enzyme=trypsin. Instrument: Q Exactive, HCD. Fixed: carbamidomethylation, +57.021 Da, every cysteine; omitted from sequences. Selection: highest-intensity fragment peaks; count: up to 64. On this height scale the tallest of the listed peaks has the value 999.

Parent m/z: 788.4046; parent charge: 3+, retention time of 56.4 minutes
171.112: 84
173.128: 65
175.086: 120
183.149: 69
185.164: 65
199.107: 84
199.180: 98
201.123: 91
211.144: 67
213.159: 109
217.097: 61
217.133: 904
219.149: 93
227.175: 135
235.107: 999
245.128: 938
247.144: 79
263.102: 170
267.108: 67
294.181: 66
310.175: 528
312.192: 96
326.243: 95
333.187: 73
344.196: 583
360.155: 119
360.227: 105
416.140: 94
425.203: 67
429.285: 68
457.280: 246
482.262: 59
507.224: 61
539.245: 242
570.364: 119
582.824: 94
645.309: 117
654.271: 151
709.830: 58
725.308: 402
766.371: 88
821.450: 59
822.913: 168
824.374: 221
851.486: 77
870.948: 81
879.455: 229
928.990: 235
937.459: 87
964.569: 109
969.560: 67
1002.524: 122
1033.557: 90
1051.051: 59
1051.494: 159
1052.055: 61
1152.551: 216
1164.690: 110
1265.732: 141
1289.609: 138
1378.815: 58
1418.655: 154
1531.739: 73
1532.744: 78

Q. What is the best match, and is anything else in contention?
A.
1. DFPFVLLIEHTNLVADNDYK | secure, 99%

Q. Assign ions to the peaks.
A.
310.175  y(2)
425.203  y(3)
539.245  y(4)
654.271  y(5)
725.308  y(6)
824.374  y(7)
937.459  y(8)
1051.494  y(9)
1152.551  y(10)
1289.609  y(11)
645.309  y(11)++
1418.655  y(12)
709.830  y(12)++
1531.739  y(13)
766.371  y(13)++
822.913  y(14)++
879.455  y(15)++
928.990  y(16)++
1002.524  y(17)++
1051.051  y(18)++
263.102  b(2)
360.155  b(3)
507.224  b(4)
870.948  y(15)-NH3++
235.107  a(2)
171.112  VA internal
185.164  VL-CO internal
199.180  LL-CO internal
213.159  VL internal
217.133  FP-CO internal
219.149  FV-CO internal
227.175  LL internal
245.128  FP internal
247.144  FV internal
267.108  EH internal
326.243  VLL internal
344.196  PFV internal
360.227  FVL internal
416.140  ADND internal
457.280  PFVL internal
570.364  PFVLL internal
1532.744  y(13) isotope

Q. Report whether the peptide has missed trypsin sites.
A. No, none.